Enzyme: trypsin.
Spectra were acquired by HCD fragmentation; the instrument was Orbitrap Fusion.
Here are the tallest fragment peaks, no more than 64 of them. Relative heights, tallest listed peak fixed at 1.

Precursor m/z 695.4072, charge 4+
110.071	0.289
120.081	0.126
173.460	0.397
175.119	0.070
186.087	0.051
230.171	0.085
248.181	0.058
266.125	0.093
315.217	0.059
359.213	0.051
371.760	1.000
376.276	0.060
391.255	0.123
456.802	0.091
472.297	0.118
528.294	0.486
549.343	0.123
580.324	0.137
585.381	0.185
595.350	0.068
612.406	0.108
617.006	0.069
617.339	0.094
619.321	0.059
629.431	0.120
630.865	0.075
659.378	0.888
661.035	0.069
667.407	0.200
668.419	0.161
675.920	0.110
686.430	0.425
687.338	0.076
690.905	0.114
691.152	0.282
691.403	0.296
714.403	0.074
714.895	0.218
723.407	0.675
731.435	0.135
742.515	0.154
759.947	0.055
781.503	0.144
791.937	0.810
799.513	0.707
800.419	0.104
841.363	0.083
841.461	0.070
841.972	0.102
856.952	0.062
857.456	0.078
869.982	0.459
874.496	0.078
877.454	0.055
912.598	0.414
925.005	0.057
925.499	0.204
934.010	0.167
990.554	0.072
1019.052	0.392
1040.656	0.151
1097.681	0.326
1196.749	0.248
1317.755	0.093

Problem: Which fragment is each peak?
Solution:
- y1, 175.12
- y3, 629.43
- y3²⁺, 315.22
- y4, 742.52
- y4²⁺, 371.76
- y8²⁺, 595.35
- y9²⁺, 630.87
- y10, 1317.76
- y10²⁺, 659.38
- y11²⁺, 723.41
- y12²⁺, 791.94
- y12³⁺, 528.29
- y14²⁺, 869.98
- y14³⁺, 580.32
- y15²⁺, 934.01
- y16²⁺, 990.55
- b1, 359.21
- b2, 472.30
- b3, 585.38
- b4, 686.43
- b5, 799.51
- b6, 912.60
- b7, 1040.66
- b8, 1097.68
- b9, 1196.75
- b10²⁺, 667.41
- b11²⁺, 731.44
- b12²⁺, 759.95
- b17²⁺, 1019.05
- y3-NH3, 612.41
- y11-H2O²⁺, 714.40
- y11-NH3²⁺, 714.90
- y15-H2O²⁺, 925.01
- y15-NH3²⁺, 925.50
- b4-H2O, 668.42
- b5-H2O, 781.50
- prec-H2O⁴⁺, 690.91
- prec-NH3⁴⁺, 691.15
- int(QG), 186.09
- int(HQ), 266.13
- H immonium, 110.07
- F immonium, 120.08
- cleaved tag, 230.17
- prec-NH3⁴⁺ iso1, 691.40

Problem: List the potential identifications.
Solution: (tmt)-EILTLLQGVHQGAGFQDIPK(tmt)R [high, 99%]